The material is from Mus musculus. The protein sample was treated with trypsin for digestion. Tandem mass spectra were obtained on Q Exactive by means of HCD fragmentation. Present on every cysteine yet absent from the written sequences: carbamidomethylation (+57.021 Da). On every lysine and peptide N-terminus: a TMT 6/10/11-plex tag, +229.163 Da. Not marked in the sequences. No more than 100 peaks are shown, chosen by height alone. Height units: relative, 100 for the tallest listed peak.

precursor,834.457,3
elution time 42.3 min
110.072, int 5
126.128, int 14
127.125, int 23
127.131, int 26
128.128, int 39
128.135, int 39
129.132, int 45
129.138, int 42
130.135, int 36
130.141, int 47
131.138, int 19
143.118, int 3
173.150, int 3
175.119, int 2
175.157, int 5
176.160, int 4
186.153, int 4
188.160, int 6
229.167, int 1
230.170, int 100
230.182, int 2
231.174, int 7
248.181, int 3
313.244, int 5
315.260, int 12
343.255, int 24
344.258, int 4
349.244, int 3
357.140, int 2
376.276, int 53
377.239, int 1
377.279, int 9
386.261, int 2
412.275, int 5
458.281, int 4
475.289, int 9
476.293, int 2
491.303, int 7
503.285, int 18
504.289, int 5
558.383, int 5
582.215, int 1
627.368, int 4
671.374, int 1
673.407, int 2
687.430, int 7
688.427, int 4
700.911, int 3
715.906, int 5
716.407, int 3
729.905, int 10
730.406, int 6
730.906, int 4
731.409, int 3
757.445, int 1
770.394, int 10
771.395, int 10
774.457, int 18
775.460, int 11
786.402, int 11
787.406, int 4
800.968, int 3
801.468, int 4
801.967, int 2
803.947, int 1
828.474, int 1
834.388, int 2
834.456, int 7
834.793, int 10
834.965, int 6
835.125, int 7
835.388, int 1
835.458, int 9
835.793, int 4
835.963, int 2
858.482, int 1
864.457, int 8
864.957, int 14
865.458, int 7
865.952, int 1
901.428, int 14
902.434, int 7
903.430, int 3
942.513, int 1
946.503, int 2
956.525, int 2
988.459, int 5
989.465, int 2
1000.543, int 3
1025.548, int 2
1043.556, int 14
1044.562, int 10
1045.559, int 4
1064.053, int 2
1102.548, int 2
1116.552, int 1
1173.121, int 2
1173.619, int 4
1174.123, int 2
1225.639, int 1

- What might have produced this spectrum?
  LCPADDSIKPGDSPVDK
Probability: 0.99

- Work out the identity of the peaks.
  tag reporter = 126.128 | tag reporter = 127.125 | tag reporter = 127.131 | tag reporter = 128.128 | tag reporter = 128.135 | tag reporter = 129.132 | tag reporter = 129.138 | tag reporter = 130.135 | tag reporter = 130.141 | tag reporter = 131.138 | tag ion = 230.170 | tag ion isotope = 231.174 | a1 = 315.260 | b1 = 343.255 | b1 isotope = 344.258 | internal PGDS = 357.140 | y1 = 376.276 | y1 isotope = 377.279 | a2 = 475.289 | a2 isotope = 476.293 | y2 = 491.303 | b2 = 503.285 | b2 isotope = 504.289 | internal SIK = 558.383 | internal KPGD = 627.368 | b4 = 671.374 | internal DSIK = 673.407 | y4 = 687.430 | y9 2+ = 700.911 | b9 2+ = 729.905 | b9 2+ isotope = 730.406 | b9 2+ 2nd isotope = 730.906 | b9 2+ 3rd isotope = 731.409 | y5 = 774.457 | y5 isotope = 775.460 | b5 = 786.402 | b5 isotope = 787.406 | y11 2+ = 800.968 | y11 2+ isotope = 801.468 | y11 2+ 2nd isotope = 801.967 | precursor 3+ = 834.456 | precursor 3+ isotope = 834.793 | precursor 3+ 2nd isotope = 835.125 | precursor 3+ 3rd isotope = 835.458 | y12 2+ = 858.482 | b12 2+ = 864.457 | b12 2+ isotope = 864.957 | b12 2+ 2nd isotope = 865.458 | b6 = 901.428 | b6 isotope = 902.434 | b6 2nd isotope = 903.430 | y14-H2O 2+ = 942.513 | y7 = 946.503 | b7 = 988.459 | b7 isotope = 989.465 | y8-H2O = 1025.548 | y8 = 1043.556 | y8 isotope = 1044.562 | y8 2nd isotope = 1045.559

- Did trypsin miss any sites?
  Count: 0.

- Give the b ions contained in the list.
  b1, b2, b4, b5, b6, b7, b9 and b12.

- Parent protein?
  UPF3 regulator of nonsense transcripts homolog B (yeast) (Upf3b, Q3ULL6), residues 441 to 457.

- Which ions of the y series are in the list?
  y1, y2, y4, y5, y7, y8, y9, y11 and y12.